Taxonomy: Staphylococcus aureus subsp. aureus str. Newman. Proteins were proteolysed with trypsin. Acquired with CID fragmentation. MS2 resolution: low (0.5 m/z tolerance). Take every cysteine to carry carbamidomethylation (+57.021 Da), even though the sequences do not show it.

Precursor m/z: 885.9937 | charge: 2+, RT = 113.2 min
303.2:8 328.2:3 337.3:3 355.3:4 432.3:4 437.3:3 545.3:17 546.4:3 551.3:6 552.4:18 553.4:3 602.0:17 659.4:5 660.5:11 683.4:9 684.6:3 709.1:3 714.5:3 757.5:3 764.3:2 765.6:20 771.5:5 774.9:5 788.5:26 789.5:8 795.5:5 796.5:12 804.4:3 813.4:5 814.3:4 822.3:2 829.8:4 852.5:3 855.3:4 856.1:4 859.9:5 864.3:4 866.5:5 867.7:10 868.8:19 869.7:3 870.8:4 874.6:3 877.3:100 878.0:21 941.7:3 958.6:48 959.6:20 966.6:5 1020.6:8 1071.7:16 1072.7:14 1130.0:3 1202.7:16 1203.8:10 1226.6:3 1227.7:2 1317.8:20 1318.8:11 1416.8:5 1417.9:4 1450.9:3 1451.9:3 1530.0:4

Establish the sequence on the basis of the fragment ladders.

The neutral mass calculated from the precursor m/z 885.9937 and charge 2+ is 1769.973 Da.

The y series goes from the C-terminus, and its starting value is water plus a proton (19.018):
y2 303.2: +284.2 = possibly F + H, or H + M(+15.99), or K/Q + R
y3 432.3: +129.1 = E
y4 545.3: +113.0 = L/I
y5 660.5: +115.2 = D
y6 788.5: +128.0 = K/Q
y8 958.6: +170.1 = possibly A + V, or G + L/I
y9 1071.7: +113.1 = L/I
y10 1202.7: +131.0 = M
y11 1317.8: +115.1 = D
y12 1416.8: +99.0 = V
y13 1530.0: +113.2 = L/I
Remaining mass between the last y ion and MH+: 241.0 = possibly K/Q + L/I

b series | from N-terminus | start H+ (1.007):
b(n) 355.3: +354.3 = an open gap
b(n) 1226.6: +871.3 = an open gap

Combined: [gap 241.0]LVDML[gap 170.1](K/Q)DLE[gap 284.2]. These steps give only the mass of each gap. L = Leu or Ile.

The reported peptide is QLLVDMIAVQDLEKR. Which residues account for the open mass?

The gap of 241.0 is QL, calculated 241.143.
The gap of 170.1 is AV, calculated 170.106.
The gap of 284.2 is KR, calculated 284.196.
The whole peptide comes to 1769.971 Da, against 1769.973 measured.

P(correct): 99%
Assignments: {"y2": 303.2, "b3-18": 337.3, "b3": 355.3, "y3": 432.3, "b4-17": 437.3, "y4": 545.3, "y4+i": 546.4, "b5-18": 551.3, "b5-17": 552.4, "b5-17+i": 553.4, "y10^2": 602.0, "y11^2": 659.4, "y5": 660.5, "b6-17": 683.4, "y12^2": 709.1, "y13^2": 765.6, "y6-17": 771.5, "y6": 788.5, "y6+i": 789.5, "b7-18": 795.5, "b7-17": 796.5, "b8-18": 866.5, "b8-17": 867.7, "prec-18^2": 877.3, "y8": 958.6, "y8+i": 959.6, "b9-17": 966.6, "y9": 1071.7, "y10": 1202.7, "y10+i": 1203.8, "b11": 1226.6, "b11+i": 1227.7, "y11": 1317.8, "y11+i": 1318.8, "y12": 1416.8, "y12+i": 1417.9, "b13-18": 1450.9, "y13": 1530.0}